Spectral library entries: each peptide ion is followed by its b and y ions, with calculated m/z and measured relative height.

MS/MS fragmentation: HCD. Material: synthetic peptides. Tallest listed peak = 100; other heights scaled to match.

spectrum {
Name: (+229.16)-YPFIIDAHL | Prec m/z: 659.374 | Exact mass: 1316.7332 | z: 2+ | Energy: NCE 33
269.16	100 "y2"
340.20	40 "y3"
341.20	7 "y6^2"
393.23	55 "b1"
455.22	12 "y4"
490.29	5 "b2"
568.31	6 "y5"
593.83	18 "b8^2"
637.35	24 "b3"
681.39	1 "y6"
750.44	34 "b4"
863.52	9 "b5"
925.51	6 "y8"
978.55	44 "b6"
1049.59	43 "b7"
}

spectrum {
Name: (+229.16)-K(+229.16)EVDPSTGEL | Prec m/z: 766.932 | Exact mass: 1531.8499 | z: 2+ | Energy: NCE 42
132.10	14 "y1"
514.31	36 "b5^2"
557.83	57 "b6^2"
587.43	36 "b1"
603.30	14 "y6"
608.35	14 "b7^2"
636.86	21 "b8^2"
701.38	21 "b9^2"
716.47	50 "b2"
815.54	21 "b3"
930.57	100 "b4"
}

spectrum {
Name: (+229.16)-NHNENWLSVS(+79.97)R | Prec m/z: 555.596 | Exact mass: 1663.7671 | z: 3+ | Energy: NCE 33
175.12	21 "y1"
241.14	10 "b2^2"
298.16	53 "b3^2"
344.21	10 "b1"
362.68	60 "b4^2"
419.70	100 "b5^2"
481.27	30 "b2"
512.74	36 "b6^2"
528.22	2 "y4"
569.29	4 "b7^2"
595.32	10 "b3"
612.80	2 "b8^2"
641.30	2 "y5"
724.36	9 "b4"
838.40	15 "b5"
}

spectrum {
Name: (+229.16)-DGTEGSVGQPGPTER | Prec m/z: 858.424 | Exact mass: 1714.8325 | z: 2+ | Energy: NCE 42
175.12	100 "y1"
304.16	17 "y2"
345.20	97 "b1"
402.22	30 "b2"
405.21	3 "y3"
502.26	21 "y4"
503.27	32 "b3"
559.28	11 "y5"
632.31	33 "b4"
656.34	59 "y6"
689.33	24 "b5"
776.36	51 "b6"
784.39	4 "y7"
841.42	19 "y8"
875.43	19 "b7"
932.45	29 "b8"
940.48	8 "y9"
1027.52	5 "y10"
1060.51	28 "b9"
1084.54	24 "y11"
1213.58	7 "y12"
1214.59	5 "b11"
1314.63	3 "y13"
1371.65	23 "y14"
}

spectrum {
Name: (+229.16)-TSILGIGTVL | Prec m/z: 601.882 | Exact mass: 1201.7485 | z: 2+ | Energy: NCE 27
132.10	3 "y1"
231.17	37 "y2"
389.24	5 "y4"
502.32	3 "y5"
531.33	14 "b3"
559.34	4 "y6"
644.42	43 "b4"
701.44	100 "b5"
814.52	62 "b6"
871.55	30 "b7"
872.55	9 "y9"
972.59	65 "b8"
1071.66	4 "b9"
}

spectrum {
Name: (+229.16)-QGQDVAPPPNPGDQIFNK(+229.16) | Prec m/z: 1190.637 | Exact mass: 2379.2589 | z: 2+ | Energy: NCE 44
358.23	18 "b1"
376.28	10 "y1"
415.25	8 "b2"
490.32	10 "y2"
543.31	10 "b3"
637.39	12 "y3"
658.34	100 "b4"
750.47	3 "y4"
757.40	19 "b5"
828.44	12 "b6"
878.53	4 "y5"
925.49	2 "b7"
993.56	1 "y6"
1050.58	1 "y7"
1147.63	5 "y8"
1455.78	1 "y11"
}

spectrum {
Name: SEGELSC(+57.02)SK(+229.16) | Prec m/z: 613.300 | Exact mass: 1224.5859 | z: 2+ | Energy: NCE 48
217.08	100 "b2"
274.10	68 "b3"
376.28	50 "y1"
403.15	6 "b4"
463.31	84 "y2"
623.34	45 "y3"
710.37	70 "y4"
823.45	14 "y5"
}

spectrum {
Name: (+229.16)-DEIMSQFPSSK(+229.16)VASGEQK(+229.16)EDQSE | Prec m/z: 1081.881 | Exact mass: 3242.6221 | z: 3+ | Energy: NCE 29
345.20	4 "b1"
474.24	4 "b2"
587.32	3 "b3"
718.36	3 "b4"
805.40	1 "b5"
854.95	3 "b11^2"
904.49	4 "b12^2"
933.45	3 "b6"
940.01	3 "b13^2"
983.52	1 "b14^2"
1076.55	11 "b16^2"
1080.52	4 "b7"
1082.56	100 "y16^2"
1092.54	1 "y7"
1156.09	2 "y17^2"
1263.64	2 "y19^2"
1278.60	1 "y9"
1329.16	2 "y20^2"
1365.63	2 "y10"
1436.67	2 "y11"
1535.74	2 "y12"
}

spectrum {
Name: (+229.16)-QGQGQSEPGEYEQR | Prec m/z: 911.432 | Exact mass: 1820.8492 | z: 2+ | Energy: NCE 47
175.12	89 "y1"
303.18	100 "y2"
358.23	97 "b1"
415.25	45 "b2"
432.22	6 "y3"
543.31	48 "b3"
595.28	29 "y4"
600.33	30 "b4"
640.28	2 "y11^2"
724.33	4 "y5"
728.39	35 "b5"
781.35	5 "y6"
815.42	17 "b6"
878.40	57 "y7"
944.46	17 "b7"
1041.52	2 "b8"
1094.47	5 "y9"
1227.58	3 "b10"
1279.55	2 "y11"
}

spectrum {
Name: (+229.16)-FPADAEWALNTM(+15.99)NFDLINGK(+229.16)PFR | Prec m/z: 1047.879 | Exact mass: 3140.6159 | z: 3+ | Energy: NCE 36
175.12	13 "y1"
322.19	1 "y2"
377.24	84 "b1"
388.75	3 "y4^2"
417.26	47 "y5^2"
419.24	32 "y3"
474.29	9 "b2"
530.83	4 "y7^2"
545.33	8 "b3"
587.37	46 "y8^2"
644.88	4 "y9^2"
660.36	65 "b4"
718.42	4 "y10^2"
731.39	22 "b5"
775.44	8 "y11^2"
776.50	3 "y4"
833.52	35 "y5"
860.44	100 "b6"
899.48	3 "y13^2"
947.56	25 "y6"
956.50	2 "y14^2"
1013.04	2 "y15^2"
1046.51	32 "b7"
1048.56	44 "y16^2"
1060.65	16 "y7"
1117.55	53 "b8"
1141.60	1 "y17^2"
1173.73	23 "y8"
1230.64	30 "b9"
1241.64	2 "y19^2"
1288.76	18 "y9"
1334.67	2 "y21^2"
1344.68	12 "b10"
1383.20	3 "y22^2"
1435.83	9 "y10"
1445.73	4 "b11"
1484.26	1 "b22^2"
1549.87	10 "y11"
}

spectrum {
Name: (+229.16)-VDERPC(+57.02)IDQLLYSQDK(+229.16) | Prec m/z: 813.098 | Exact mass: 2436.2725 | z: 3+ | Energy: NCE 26
310.18	1 "y3^2"
329.24	4 "b1"
353.70	1 "y4^2"
365.21	5 "b4^2"
376.28	36 "y1"
435.23	2 "y5^2"
444.27	37 "b2"
491.30	10 "y2"
550.29	2 "b7^2"
573.31	3 "b3"
607.81	100 "b8^2"
619.36	9 "y3"
671.83	10 "b9^2"
706.39	24 "y4"
728.38	20 "b10^2"
729.41	4 "b4"
784.92	40 "b11^2"
854.94	2 "y12^2"
866.45	26 "b12^2"
869.46	24 "y5"
909.97	8 "b13^2"
932.99	4 "y13^2"
974.00	4 "b14^2"
982.54	9 "y6"
997.51	45 "y14^2"
1031.51	31 "b15^2"
1055.03	4 "y15^2"
1095.62	3 "y7"
1214.60	2 "b8"
1223.68	26 "y8"
1338.71	1 "y9"
1455.75	1 "b10"
1568.83	2 "b11"
}

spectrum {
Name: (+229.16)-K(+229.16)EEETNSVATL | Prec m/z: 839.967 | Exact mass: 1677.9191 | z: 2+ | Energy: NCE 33
132.10	2 "y1"
233.15	13 "y2"
304.19	2 "y3"
538.31	5 "b5^2"
587.43	2 "b1"
595.33	26 "b6^2"
638.84	100 "b7^2"
688.38	79 "b8^2"
716.47	1 "b2"
723.90	100 "b9^2"
774.42	30 "b10^2"
845.51	2 "b3"
974.56	2 "b4"
1075.60	2 "b5"
1189.65	4 "b6"
1276.68	4 "b7"
1375.75	4 "b8"
1446.78	2 "b9"
}

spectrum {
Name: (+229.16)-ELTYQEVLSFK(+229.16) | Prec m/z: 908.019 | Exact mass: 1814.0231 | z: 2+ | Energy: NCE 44
359.21	100 "b1"
376.28	34 "y1"
472.30	43 "b2"
523.34	18 "y2"
573.34	42 "b3"
610.38	27 "y3"
723.46	14 "y4"
736.41	17 "b4"
822.53	5 "y5"
864.47	19 "b5"
951.57	4 "y6"
993.51	23 "b6"
1079.63	2 "y7"
1092.58	7 "b7"
1205.66	2 "b8"
1242.69	1 "y8"
1343.74	1 "y9"
}

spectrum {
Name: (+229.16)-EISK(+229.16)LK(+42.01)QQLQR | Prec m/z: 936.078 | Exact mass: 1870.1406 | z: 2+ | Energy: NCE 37
175.12	64 "y1"
359.21	100 "b1"
416.26	10 "y3"
472.30	35 "b2"
544.32	20 "y4"
559.33	15 "b3"
600.39	25 "b6^2"
664.42	37 "b7^2"
672.38	15 "y5"
728.45	50 "b8^2"
756.97	20 "y10^2"
784.99	10 "b9^2"
842.48	22 "y6"
849.02	11 "b10^2"
916.59	15 "b4"
955.57	21 "y7"
1029.67	14 "b5"
1199.78	16 "b6"
1512.94	11 "y10"
}